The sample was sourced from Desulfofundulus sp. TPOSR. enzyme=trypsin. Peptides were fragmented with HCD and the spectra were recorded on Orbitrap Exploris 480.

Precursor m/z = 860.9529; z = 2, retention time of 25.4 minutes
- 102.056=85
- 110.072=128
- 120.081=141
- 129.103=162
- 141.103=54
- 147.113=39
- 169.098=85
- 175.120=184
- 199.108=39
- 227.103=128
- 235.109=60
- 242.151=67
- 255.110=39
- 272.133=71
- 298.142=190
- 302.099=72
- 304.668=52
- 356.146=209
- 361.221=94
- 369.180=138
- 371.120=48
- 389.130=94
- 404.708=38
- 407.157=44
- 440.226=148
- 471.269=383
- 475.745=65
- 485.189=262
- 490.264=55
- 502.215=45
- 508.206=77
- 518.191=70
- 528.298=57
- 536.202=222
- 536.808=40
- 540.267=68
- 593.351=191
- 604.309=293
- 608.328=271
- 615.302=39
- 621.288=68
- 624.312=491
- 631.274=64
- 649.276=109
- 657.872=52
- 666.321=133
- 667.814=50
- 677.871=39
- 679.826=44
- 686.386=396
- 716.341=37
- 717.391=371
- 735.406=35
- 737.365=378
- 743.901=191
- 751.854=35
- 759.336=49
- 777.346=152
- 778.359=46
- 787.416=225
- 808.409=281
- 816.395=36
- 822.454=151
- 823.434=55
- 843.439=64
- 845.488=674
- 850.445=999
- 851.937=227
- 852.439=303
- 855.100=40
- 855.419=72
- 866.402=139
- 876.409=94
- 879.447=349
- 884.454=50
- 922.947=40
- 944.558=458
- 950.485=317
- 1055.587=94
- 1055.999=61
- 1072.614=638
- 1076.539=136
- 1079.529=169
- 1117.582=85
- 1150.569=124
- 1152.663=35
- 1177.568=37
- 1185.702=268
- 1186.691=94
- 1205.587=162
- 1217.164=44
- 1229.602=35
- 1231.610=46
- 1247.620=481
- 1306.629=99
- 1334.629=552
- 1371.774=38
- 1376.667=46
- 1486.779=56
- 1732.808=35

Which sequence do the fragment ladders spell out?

The precursor sits at m/z 860.9529 with charge 2+, so the neutral mass is 1719.891 Da.

In the y series, reading runs from the C-terminus and begins at water plus a proton (19.018):
y1 175.120: +156.102 = R
y3 361.221: +186.101 = a gap that may be S + V (this step gives no order)
y4 490.264: +129.043 = E
y5 604.309: +114.045 = N
y6 717.391: +113.082 = L/I
y7 845.488: +128.097 = K
y8 944.558: +99.070 = V
y9 1072.614: +128.056 = Q
y10 1185.702: +113.088 = L/I
y ion 1371.774: +186.072 = a gap that may be W, or A + D, or E + G (this step gives no order)
What remains between the final y ion and the whole peptide (MH+)? 349.12 = a gap that may be W + Y (this step gives no order)

b series (read from the N-terminus; start 1.007, a proton):
b2 235.109: +234.102 = a gap that may be A + Y, or F + S, or H + P (this step gives no order)
b4 407.157: +172.048 = a gap that may be D + G (this step gives no order)
b5 536.202: +129.045 = E
b6 649.276: +113.074 = L/I
b7 777.346: +128.070 = Q
b8 876.409: +99.063 = V
b10 1117.582: +241.173 = a gap that may be K + L/I (this step gives no order)

From b 235.109, y 1371.774 and the neutral mass: 115.02 = D
From b 407.157, y 1371.774 and the neutral mass: 57.03 = G

What the steps support is [234.102]DGELQVKLNE[186.101]R; they leave the rest open. Any L could be I.

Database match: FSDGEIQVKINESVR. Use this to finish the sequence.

Gap 234.102 -> FS (234.100)
Gap 186.101 -> SV (186.100)
Calculated mass 1719.879 Da; observed 1719.891 Da.

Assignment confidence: confident, 99%
Annotated peaks: {"175.120": "y1 +R", "361.221": "y3 +SV", "490.264": "y4 +E", "604.309": "y5 +N", "717.391": "y6 +I", "845.488": "y7 +K", "944.558": "y8 +V", "1072.614": "y9 +Q", "536.808": "y9 2+", "1185.702": "y10 +I", "593.351": "y10 2+", "657.872": "y11 2+ +E", "1371.774": "y12 +G", "686.386": "y12 2+", "1486.779": "y13 +D", "743.901": "y13 2+", "787.416": "y14 2+ +S", "235.109": "b2 +FS", "407.157": "b4 +DG", "536.202": "b5 +E", "649.276": "b6 +I", "777.346": "b7 +Q", "876.409": "b8 +V", "1117.582": "b10 +KI", "1055.587": "y9-NH3", "528.298": "y9-NH3 2+", "677.871": "y12-NH3 2+", "518.191": "b5-H2O", "631.274": "b6-H2O", "759.336": "b7-H2O", "508.206": "a5", "621.288": "a6", "851.937": "precursor-H2O 2+", "852.439": "precursor-NH3 2+", "242.151": "internal IQ", "302.099": "internal DGE", "389.130": "internal SDGE", "102.056": "imm. E", "120.081": "imm. F"}